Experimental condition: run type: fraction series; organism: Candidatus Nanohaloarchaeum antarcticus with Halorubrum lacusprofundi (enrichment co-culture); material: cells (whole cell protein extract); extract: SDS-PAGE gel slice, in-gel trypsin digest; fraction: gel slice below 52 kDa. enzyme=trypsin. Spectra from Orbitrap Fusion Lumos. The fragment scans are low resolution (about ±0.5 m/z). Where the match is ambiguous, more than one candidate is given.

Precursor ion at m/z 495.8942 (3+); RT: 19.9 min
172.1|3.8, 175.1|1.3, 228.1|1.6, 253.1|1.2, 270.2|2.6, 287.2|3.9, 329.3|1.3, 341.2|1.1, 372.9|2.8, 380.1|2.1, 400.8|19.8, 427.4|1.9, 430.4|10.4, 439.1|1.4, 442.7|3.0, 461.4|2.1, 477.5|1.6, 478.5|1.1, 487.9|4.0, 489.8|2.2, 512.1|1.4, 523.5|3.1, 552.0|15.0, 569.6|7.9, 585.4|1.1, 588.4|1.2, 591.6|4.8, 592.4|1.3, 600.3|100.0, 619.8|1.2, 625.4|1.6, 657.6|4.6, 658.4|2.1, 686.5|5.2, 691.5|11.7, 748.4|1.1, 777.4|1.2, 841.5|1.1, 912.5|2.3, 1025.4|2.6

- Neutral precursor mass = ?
  1484.661 Da, the result of (m/z minus 1.00728) times 3.

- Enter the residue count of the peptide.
  Its length is 15 residues.

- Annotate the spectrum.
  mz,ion
172.1,b2
270.2,b3-NH3
372.9,y7 2+
400.8,y12 3+
430.4,y8 2+
487.9,y9 2+
523.5,y10 2+
552.0,y11 2+
600.3,y12 2+
686.5,y14 2+

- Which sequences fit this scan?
  NGDPGADDRAAAAER
Posterior probability: 0.99

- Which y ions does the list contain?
  y7, y8, y9, y10, y11, y12 and y14.

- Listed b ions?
  b2.

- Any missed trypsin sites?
  The enzyme failed to cut after R9, giving a count of 1.

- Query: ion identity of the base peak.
  The peak at m/z 600.3 is y12 2+: the last 12 residues (PGADDRAAAAER), charge 2+.